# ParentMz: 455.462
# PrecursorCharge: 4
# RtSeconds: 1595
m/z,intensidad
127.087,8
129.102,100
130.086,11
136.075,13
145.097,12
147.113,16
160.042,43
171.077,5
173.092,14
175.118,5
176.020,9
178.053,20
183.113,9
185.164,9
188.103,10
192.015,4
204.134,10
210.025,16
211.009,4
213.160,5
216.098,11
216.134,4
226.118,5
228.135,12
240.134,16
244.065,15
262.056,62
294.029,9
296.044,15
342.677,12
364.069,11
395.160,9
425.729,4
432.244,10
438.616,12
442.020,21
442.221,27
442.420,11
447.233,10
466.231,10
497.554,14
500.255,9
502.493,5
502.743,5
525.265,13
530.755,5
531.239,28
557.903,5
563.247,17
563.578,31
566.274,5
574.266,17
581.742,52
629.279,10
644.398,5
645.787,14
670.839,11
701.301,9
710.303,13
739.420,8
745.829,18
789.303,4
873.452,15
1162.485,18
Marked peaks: 147.113 -> y1, 204.134 -> y2, 629.279 -> y5, 789.303 -> y6, 395.160 -> y6++, 1162.485 -> y9, 581.742 -> y9++, 645.787 -> y10++, 710.303 -> y11++, 745.829 -> y12++, 497.554 -> y12+++, 531.239 -> y13+++, 228.135 -> b2, 129.102 -> y1-H2O, 130.086 -> y1-NH3, 701.301 -> y11-H2O++
Possible sequences:
1. INTAEKPFEC[+57.0215]HQC[+57.0215]GK | 0.99
Modified residues: carbamidomethylation on C10 and carbamidomethylation on C13
Calculated mass: 1817.8189 Da
Backbone bonds with an ion: 9 of 14
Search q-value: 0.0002
From protein: Zinc finger protein 554 (ZNF554, Q86TJ5)
Residues: 317-331
Species: Homo sapiens
Precursor neutral mass: 1817.819 Da
Residues the ladder does not order: I1-N2, P7-E9, H11-C13

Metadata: Species: Homo sapiens. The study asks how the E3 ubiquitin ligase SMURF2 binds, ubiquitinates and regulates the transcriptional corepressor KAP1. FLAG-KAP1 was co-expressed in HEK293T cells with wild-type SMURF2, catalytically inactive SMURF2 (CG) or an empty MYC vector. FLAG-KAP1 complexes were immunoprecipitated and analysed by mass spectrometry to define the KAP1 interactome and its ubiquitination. enzyme=trypsin. Measured on Q Exactive (HCD).